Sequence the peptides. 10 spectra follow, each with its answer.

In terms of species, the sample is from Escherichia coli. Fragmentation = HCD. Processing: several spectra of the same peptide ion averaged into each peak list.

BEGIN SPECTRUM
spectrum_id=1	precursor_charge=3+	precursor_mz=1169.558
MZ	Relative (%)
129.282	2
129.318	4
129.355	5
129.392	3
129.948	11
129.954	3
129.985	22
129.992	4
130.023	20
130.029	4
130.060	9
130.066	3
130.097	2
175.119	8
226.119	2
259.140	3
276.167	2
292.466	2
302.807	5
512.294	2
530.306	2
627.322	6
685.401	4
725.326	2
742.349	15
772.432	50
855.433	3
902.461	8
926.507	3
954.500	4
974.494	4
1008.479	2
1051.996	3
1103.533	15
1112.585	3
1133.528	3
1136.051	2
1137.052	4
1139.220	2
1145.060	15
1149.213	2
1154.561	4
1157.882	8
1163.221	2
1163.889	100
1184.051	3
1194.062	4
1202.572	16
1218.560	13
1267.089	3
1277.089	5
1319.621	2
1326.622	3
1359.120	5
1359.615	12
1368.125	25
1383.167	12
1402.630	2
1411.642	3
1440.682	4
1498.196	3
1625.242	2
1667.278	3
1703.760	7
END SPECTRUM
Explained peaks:
* 175.119 = y1 +R
* 276.167 = y2 +T
* 685.401 = y6
* 772.432 = y7 +S
* 974.494 = y9 +SD
* 1103.533 = y10 +E
* 1218.560 = y11 +D
* 1703.760 = y15
* 1008.479 = y18(2+) +GVR
* 1051.996 = y19(2+) +S
* 1133.528 = y20(2+) +Y
* 1184.051 = y21(2+) +T
* 1277.089 = y22(2+) +W
* 1326.622 = y23(2+) +V
* 1383.167 = y24(2+) +I
* 1440.682 = y25(2+) +D
* 1498.196 = y26(2+) +D
* 512.294 = b4
* 627.322 = b5 +D
* 742.349 = b6 +D
* 855.433 = b7 +I
* 954.500 = b8 +V
* 902.461 = b15(2+)
* 1145.060 = b19(2+)
* 1202.572 = b20(2+) +D
* 1267.089 = b21(2+) +E
* 1368.125 = b23(2+) +SD
* 1411.642 = b24(2+) +S
* 259.140 = y2-NH3
* 725.326 = b6-NH3
* 1136.051 = b19-H2O(2+)
* 1194.062 = b20-NH3(2+)
* 1359.120 = b23-H2O(2+)
* 1359.615 = b23-NH3(2+)
* 1402.630 = b24-H2O(2+)
* 926.507 = a8
* 1163.889 = parent-NH3(3+)
* 226.119 = int. PQ
Proposed peptide: QLNRDDIVWTYSGVRPLC[+57.0215]DDESDSPQAITR
Chance of being right: 99%
Chemical formula: C148H232N44O53S; Monoisotopic mass: 3505.6532 Da

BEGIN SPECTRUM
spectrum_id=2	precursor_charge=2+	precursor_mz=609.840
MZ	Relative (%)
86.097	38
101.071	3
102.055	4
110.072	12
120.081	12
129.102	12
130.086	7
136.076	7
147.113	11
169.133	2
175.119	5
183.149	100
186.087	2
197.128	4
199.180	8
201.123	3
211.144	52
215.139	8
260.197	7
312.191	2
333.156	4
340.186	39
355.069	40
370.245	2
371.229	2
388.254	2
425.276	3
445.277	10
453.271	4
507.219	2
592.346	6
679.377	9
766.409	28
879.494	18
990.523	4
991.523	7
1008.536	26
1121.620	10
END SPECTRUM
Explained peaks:
* 147.113 = y1 +K
* 260.197 = y2 +L
* 388.254 = y3 +Q
* 445.277 = y4 +G
* 592.346 = y5 +F
* 679.377 = y6 +S
* 766.409 = y7 +S
* 879.494 = y8 +I
* 1008.536 = y9 +E
* 1121.620 = y10 +L
* 211.144 = b2 +PL
* 340.186 = b3 +E
* 453.271 = b4 +I
* 129.102 = y1-H2O
* 130.086 = y1-NH3
* 370.245 = y3-H2O
* 371.229 = y3-NH3
* 990.523 = y9-H2O
* 183.149 = a2
* 312.191 = a3
* 425.276 = a4
* 186.087 = int. GQ
* 201.123 = int. IS
* 333.156 = int. FGQ
* 86.097 = immonium L/I
* 101.071 = immonium Q
* 102.055 = immonium E
* 120.081 = immonium F
Proposed peptide: PLEISSFGQLK
Chance of being right: 99%
Chemical formula: C56H91N13O17; Monoisotopic mass: 1217.6656 Da; Protein match: Membrane protein insertase YidC (yidC, P25714); Protein's organism: Escherichia coli

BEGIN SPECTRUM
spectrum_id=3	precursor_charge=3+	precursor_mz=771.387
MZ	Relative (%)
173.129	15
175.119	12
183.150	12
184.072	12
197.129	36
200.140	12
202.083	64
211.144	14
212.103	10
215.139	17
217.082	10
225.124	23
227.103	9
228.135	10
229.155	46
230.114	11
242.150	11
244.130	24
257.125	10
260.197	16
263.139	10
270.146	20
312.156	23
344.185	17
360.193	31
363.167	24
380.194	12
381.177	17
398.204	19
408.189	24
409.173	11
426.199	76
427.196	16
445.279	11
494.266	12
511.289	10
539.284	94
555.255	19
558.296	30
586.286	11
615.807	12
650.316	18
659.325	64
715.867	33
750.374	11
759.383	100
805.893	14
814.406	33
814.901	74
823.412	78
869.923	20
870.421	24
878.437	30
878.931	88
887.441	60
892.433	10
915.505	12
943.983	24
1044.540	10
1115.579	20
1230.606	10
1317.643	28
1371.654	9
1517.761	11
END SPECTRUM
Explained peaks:
* 260.197 = y2 +LK
* 445.279 = y4 +NA
* 915.505 = y8
* 1044.540 = y9 +E
* 1115.579 = y10 +A
* 558.296 = y10(2+)
* 1230.606 = y11 +D
* 615.807 = y11(2+)
* 1317.643 = y12 +S
* 659.325 = y12(2+)
* 715.867 = y13(2+) +I
* 1517.761 = y14 +S
* 759.383 = y14(2+)
* 823.412 = y15(2+) +Q
* 887.441 = y16(2+) +Q
* 943.983 = y17(2+) +L
* 225.124 = b2 +Q[-17.0265]I
* 312.156 = b3 +S
* 426.199 = b4 +N
* 539.284 = b5 +L
* 869.923 = b16(2+)
* 750.374 = y14-H2O(2+)
* 814.406 = y15-H2O(2+)
* 814.901 = y15-NH3(2+)
* 878.437 = y16-H2O(2+)
* 878.931 = y16-NH3(2+)
* 408.189 = b4-H2O
* 409.173 = b4-NH3
* 650.316 = b6-NH3
* 197.129 = a2
* 398.204 = a4
* 511.289 = a5
* 184.072 = int. SN-H2O
* 200.140 = int. NL-CO
* 202.083 = int. SN
* 228.135 = int. NL
* 242.150 = int. LQ
* 257.125 = int. QQ
* 427.196 = b4 isotope
* 870.421 = b16(2+) isotope
Proposed peptide: Q[-17.0265]ISNLQQSISDAEQRGENALK
Chance of being right: 99%
Chemical formula: C95H158N30O37; Monoisotopic mass: 2311.1404 Da

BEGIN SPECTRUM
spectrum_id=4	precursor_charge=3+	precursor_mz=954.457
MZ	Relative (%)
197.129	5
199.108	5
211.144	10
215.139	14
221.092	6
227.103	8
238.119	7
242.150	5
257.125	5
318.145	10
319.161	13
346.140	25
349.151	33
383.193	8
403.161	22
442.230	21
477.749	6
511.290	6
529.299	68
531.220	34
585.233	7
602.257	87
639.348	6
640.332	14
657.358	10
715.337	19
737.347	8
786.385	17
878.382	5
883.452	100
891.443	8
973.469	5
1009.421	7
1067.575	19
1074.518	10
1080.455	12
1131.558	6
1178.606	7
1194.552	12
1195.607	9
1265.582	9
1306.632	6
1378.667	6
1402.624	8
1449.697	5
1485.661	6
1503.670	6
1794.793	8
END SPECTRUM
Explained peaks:
* 319.161 = y3 +GDK
* 529.299 = y5 +PL
* 657.358 = y6 +Q
* 883.452 = y8 +PE
* 442.230 = y8(2+)
* 477.749 = y9(2+) +A
* 1067.575 = y10 +I
* 891.443 = y16(2+)
* 346.140 = b3 +Q[-17.0265]AY
* 403.161 = b4 +G
* 531.220 = b5 +Q
* 602.257 = b6 +A
* 715.337 = b7 +L
* 786.385 = b8 +A
* 1402.624 = b13
* 1503.670 = b14 +T
* 1794.793 = b16 +YQ
* 511.290 = y5-H2O
* 639.348 = y6-H2O
* 640.332 = y6-NH3
* 1178.606 = y11-NH3
* 585.233 = b6-NH3
* 1485.661 = b14-H2O
* 318.145 = a3
* 199.108 = int. PE-CO
* 211.144 = int. PL
* 221.092 = int. YG
* 227.103 = int. PE
* 242.150 = int. QI
* 257.125 = int. GQA
* 349.151 = int. YGQ
* 383.193 = int. PLGD
Proposed peptide: Q[-17.0265]AYGQALAMYHGQTYQIAPEQPLGDK
Chance of being right: 99%
Chemical formula: C128H189N33O40S; Monoisotopic mass: 2860.3490 Da; Protein match: Intermembrane phospholipid transport system binding protein MlaC (mlaC, P0ADV7); Protein's organism: Escherichia coli

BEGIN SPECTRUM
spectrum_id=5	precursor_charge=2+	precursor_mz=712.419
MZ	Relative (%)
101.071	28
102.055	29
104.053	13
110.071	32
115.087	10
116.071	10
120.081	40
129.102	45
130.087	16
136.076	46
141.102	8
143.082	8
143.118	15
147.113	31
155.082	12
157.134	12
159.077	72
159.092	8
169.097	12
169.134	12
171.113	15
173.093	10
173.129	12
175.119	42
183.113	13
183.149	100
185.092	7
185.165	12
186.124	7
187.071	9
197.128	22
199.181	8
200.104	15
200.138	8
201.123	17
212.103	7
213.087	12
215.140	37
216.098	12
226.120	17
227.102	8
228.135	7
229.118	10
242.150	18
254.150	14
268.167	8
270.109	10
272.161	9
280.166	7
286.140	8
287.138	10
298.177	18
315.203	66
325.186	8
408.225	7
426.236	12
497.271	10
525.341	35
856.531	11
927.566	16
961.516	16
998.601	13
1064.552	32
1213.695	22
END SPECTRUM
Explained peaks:
* 147.113 = y1 +K
* 315.203 = y3 +PA
* 525.341 = y5 +PL
* 856.531 = y8 +FAL
* 927.566 = y9 +A
* 998.601 = y10 +A
* 1213.695 = y12 +SQ
* 298.177 = b3 +PIS
* 426.236 = b4 +Q
* 497.271 = b5 +A
* 129.102 = y1-H2O
* 130.087 = y1-NH3
* 200.138 = y2-H2O
* 201.123 = y2-NH3
* 280.166 = b3-H2O
* 408.225 = b4-H2O
* 183.149 = a2
* 287.138 = int. SQA
* 101.071 = immonium Q
* 120.081 = immonium F
Proposed peptide: PISQAAFALPLPAK
Chance of being right: 99%
Chemical formula: C68H110N16O17; Monoisotopic mass: 1422.8235 Da; Protein match: Periplasmic chaperone PpiD (ppiD, P0ADY1); Protein's organism: Escherichia coli

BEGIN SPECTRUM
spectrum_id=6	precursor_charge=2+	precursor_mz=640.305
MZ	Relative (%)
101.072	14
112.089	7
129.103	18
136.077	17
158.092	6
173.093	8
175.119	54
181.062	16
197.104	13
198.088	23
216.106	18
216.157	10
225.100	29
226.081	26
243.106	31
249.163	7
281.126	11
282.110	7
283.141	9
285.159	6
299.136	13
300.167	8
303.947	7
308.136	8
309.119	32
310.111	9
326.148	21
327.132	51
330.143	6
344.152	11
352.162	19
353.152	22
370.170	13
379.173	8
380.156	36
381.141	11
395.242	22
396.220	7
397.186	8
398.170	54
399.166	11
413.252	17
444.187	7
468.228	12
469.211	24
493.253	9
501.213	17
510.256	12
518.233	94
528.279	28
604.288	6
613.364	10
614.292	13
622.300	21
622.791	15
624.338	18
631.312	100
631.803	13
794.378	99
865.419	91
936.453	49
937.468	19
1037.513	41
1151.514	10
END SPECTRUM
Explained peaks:
* 175.119 = y1 +R
* 518.233 = y5
* 631.312 = y6 +I
* 794.378 = y7 +Y
* 865.419 = y8 +A
* 936.453 = y9 +A
* 1037.513 = y10 +T
* 1151.514 = y11 +N
* 243.106 = b2 +QN
* 344.152 = b3 +T
* 158.092 = y1-NH3
* 330.143 = y3-NH3
* 444.187 = y4-NH3
* 501.213 = y5-NH3
* 614.292 = y6-NH3
* 510.256 = y10-H2O(2+)
* 225.100 = b2-H2O
* 226.081 = b2-NH3
* 326.148 = b3-H2O
* 327.132 = b3-NH3
* 397.186 = b4-H2O
* 398.170 = b4-NH3
* 468.228 = b5-H2O
* 469.211 = b5-NH3
* 101.072 = a1
* 631.803 = parent-NH3(2+)
* 173.093 = int. TA
* 285.159 = int. IGN
* 112.089 = immonium R-NH3
* 136.077 = immonium Y
* 399.166 = b4-NH3 isotope
* 937.468 = y9 isotope
Proposed peptide: QNTAAYIGNGDR
Chance of being right: 99%
Chemical formula: C52H82N18O20; Monoisotopic mass: 1278.5953 Da; Protein match: Outer membrane porin C (ompC, P06996); Protein's organism: Escherichia coli

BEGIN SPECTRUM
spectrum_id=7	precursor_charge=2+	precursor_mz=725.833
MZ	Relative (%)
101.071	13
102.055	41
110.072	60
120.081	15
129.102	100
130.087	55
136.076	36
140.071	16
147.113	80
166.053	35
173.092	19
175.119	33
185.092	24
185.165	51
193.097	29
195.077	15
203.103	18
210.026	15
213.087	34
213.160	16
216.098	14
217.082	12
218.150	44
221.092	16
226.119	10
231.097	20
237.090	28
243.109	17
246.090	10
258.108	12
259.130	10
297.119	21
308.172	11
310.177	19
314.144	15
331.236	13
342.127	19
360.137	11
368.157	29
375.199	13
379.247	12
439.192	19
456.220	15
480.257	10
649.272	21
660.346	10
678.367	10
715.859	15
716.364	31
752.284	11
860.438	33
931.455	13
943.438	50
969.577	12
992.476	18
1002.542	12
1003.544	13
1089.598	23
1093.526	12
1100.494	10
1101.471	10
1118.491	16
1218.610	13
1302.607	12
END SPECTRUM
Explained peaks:
* 166.053 = y1 +M[+15.9949]
* 237.090 = y2 +A
* 243.109 = b2 +QN
* 314.144 = b3 +A
* 456.220 = b5 +AA
* 102.055 = y1-CH4SO
* 173.092 = y2-CH4SO
* 931.455 = y9-CH4SO
* 297.119 = b3-NH3
* 368.157 = b4-NH3
* 439.192 = b5-NH3
* 101.071 = a1
Proposed peptide: QNAAAITNSTNQAM[+15.9949]
Chance of being right: 90%
Chemical formula: C56H95N19O24S; Monoisotopic mass: 1449.6518 Da; Protein match: HTH-type transcriptional regulator GalS (galS, P25748); Protein's organism: Escherichia coli

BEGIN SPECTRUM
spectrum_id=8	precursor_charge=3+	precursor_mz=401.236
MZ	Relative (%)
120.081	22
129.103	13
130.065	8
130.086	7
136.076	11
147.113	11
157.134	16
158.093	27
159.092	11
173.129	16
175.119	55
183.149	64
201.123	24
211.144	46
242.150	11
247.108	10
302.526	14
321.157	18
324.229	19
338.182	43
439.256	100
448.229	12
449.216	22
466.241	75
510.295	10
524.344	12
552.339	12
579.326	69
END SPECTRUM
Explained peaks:
* 175.119 = y1 +R
* 338.182 = y2 +Y
* 466.241 = y3 +Q
* 579.326 = y4 +L
* 211.144 = b2 +PI
* 324.229 = b3 +L
* 439.256 = b4 +D
* 552.339 = b5 +I
* 158.093 = y1-NH3
* 321.157 = y2-NH3
* 448.229 = y3-H2O
* 449.216 = y3-NH3
* 183.149 = a2
* 524.344 = a5
* 242.150 = int. LQ
* 136.076 = immonium Y
Proposed peptide: PILDIALQYR
Chance of being right: 99%
Chemical formula: C56H92N14O15; Monoisotopic mass: 1200.6867 Da; Protein match: Right origin-binding protein (rob, P0ACI0); Protein's organism: Escherichia coli

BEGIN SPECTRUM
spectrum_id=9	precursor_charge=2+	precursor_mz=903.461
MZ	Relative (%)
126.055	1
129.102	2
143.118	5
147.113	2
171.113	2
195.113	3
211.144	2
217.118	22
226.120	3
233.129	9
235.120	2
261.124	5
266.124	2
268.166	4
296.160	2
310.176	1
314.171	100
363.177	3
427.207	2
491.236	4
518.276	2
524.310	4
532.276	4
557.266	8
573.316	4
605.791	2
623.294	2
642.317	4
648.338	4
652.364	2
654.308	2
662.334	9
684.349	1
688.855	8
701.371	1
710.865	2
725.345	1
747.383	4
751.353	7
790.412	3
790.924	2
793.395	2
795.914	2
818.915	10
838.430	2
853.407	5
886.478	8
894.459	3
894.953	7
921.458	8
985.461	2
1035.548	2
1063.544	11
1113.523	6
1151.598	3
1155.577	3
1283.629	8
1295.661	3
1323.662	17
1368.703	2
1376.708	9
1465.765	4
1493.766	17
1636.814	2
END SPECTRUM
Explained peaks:
* 147.113 = y1 +K
* 310.176 = y2 +Y
* 654.308 = y5 +SEQ
* 1368.703 = b12
* 129.102 = y1-H2O
* 894.459 = parent-H2O(2+)
* 894.953 = parent-NH3(2+)
Proposed peptide: QRGELQVNNLSEQYK
Chance of being right: 90%
Chemical formula: C76H124N24O27; Monoisotopic mass: 1804.9068 Da

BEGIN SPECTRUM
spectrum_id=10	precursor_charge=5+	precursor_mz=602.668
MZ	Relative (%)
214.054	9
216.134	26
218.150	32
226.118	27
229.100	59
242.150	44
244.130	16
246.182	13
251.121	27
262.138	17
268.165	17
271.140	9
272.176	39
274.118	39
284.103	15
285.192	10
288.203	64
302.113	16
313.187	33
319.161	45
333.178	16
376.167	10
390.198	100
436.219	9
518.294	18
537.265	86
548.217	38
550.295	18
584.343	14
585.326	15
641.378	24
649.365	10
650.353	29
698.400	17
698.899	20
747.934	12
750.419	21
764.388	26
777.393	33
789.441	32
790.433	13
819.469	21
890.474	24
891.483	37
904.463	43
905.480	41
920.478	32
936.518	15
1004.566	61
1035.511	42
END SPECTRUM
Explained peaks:
* 262.138 = y2 +DK
* 319.161 = y3 +G
* 390.198 = y4 +A
* 537.265 = y5 +F
* 650.353 = y6 +L
* 764.388 = y7 +N
* 920.478 = y9 +GV
* 1035.511 = y10 +N[+0.9840]
* 229.100 = b2 +PM
* 376.167 = b3 +F
* 548.217 = b5 +GD
* 244.130 = y2-H2O
* 271.140 = int. GVN
Proposed peptide: PMFGDNGSGMHC[+57.0215]HMSLSKN[+0.9840]GVNLFAGDK
Chance of being right: 85%
Chemical formula: C126H193N37O41S4; Monoisotopic mass: 3008.3038 Da; Protein match: Glutamine synthetase (glnA, P0A9C5); Protein's organism: Escherichia coli